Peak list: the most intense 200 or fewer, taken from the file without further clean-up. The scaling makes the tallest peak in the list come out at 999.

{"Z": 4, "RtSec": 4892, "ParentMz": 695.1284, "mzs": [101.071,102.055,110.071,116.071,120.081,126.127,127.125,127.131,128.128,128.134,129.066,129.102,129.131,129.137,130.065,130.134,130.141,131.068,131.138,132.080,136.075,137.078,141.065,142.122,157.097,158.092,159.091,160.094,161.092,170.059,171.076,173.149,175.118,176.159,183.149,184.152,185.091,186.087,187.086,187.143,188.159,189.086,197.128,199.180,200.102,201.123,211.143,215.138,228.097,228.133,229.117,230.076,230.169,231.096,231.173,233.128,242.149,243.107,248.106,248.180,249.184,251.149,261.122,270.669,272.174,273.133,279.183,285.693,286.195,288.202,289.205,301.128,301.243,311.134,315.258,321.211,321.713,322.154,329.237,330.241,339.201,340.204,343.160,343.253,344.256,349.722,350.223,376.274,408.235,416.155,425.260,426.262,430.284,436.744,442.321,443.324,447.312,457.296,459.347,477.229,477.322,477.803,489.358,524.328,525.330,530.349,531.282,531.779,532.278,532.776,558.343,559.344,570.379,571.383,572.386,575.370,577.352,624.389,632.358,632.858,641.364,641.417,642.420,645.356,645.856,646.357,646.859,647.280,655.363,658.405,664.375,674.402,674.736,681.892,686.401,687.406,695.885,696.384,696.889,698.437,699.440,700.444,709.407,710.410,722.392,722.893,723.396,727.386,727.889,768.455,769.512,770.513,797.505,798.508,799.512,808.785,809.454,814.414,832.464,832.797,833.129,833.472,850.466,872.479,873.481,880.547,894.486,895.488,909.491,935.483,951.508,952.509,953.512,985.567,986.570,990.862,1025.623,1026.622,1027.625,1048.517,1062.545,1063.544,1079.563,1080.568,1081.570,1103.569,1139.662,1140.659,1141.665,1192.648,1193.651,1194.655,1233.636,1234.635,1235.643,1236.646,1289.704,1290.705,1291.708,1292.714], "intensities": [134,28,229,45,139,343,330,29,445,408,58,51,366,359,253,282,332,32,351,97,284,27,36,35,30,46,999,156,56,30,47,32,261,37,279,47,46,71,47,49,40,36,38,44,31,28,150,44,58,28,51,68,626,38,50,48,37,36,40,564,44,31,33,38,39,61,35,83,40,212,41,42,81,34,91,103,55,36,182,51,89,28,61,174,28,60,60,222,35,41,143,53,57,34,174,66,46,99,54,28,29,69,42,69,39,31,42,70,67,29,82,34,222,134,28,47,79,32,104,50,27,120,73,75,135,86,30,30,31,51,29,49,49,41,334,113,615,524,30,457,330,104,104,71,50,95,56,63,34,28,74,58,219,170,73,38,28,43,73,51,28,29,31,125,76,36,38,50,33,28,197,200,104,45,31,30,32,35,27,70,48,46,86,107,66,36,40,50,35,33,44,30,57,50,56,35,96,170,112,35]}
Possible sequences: {"(tmt)-VLQAGVLDNWYPLQGGQGQVHLR": "99%"}
Mods: a TMT 6/10/11-plex tag on the N-terminus; Elemental formula: C123[13C]4H198N35[15N]O34; Monoisotopic mass: 2776.4976 Da; Share of listed intensity explained: 56%; Observed mass: 2776.484 Da; Residues the ladder does not order: L7-D8, W10-Y11, G16-Q17, G18-Q19
Peak annotations: 101.07 Q immonium, 110.07 H immonium, 126.13 reporter, 127.13 reporter, 127.13 reporter, 128.13 reporter, 128.13 reporter, 129.13 reporter, 129.14 reporter, 130.13 reporter, 130.14 reporter, 131.14 reporter, 136.08 Y immonium, 137.08 Y immonium 13C, 158.09 y1-NH3, 159.09 W immonium, 160.09 W immonium 13C, 175.12 y1, 228.13 AGV internal, 230.17 cleaved tag, 231.17 cleaved tag 13C, 243.11 QGG internal, 288.20 y2, 289.21 y2 13C, 301.24 a1, 329.24 b1, 330.24 b1 13C, 339.20 PLQ internal, 340.20 PLQ internal 13C, 343.16 LDN internal, 408.24 y3-NH3, 416.16 DNW internal, 425.26 y3, 426.26 y3 13C, 442.32 b2, 443.32 b2 13C, 524.33 y4, 525.33 y4 13C, 531.78 y10-NH3^2+, 532.28 y10-NH3^2+ 13C, 532.78 y10-NH3^2+ 13C2, 570.38 b3, 571.38 b3 13C, 572.39 b3 13C2, 624.39 b4-NH3, 641.42 b4, 642.42 b4 13C, 645.36 y12^2+, 698.44 b5, 699.44 b5 13C, 700.44 b5 13C2, 709.41 y6, 710.41 y6 13C, 769.51 a6, 770.51 a6 13C, 797.51 b6, 798.51 b6 13C, 799.51 b6 13C2, 894.49 y8, 951.51 y9, 952.51 y9 13C, 953.51 y9 13C2, 1025.62 b8, 1026.62 b8 13C, 1027.63 b8 13C2, 1062.55 y10-NH3, 1063.54 y10-NH3 13C, 1079.56 y10, 1080.57 y10 13C, 1081.57 y10 13C2, 1139.66 b9, 1140.66 b9 13C, 1141.67 b9 13C2, 1192.65 y11, 1193.65 y11 13C, 1194.66 y11 13C2, 1289.70 y12

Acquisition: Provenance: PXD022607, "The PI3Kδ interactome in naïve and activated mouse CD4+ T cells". The biological material was derived from Mus musculus. Recorded for this sample: material: CD4+ T cell blasts; extract: streptavidin affinity purification; mixed: p110δ-AviTag vs control pull-down, unstimulated vs TCR-stimulated. The proteins were cleaved with trypsin. The fragmentation method was HCD, and the measurements were made on Q Exactive Plus.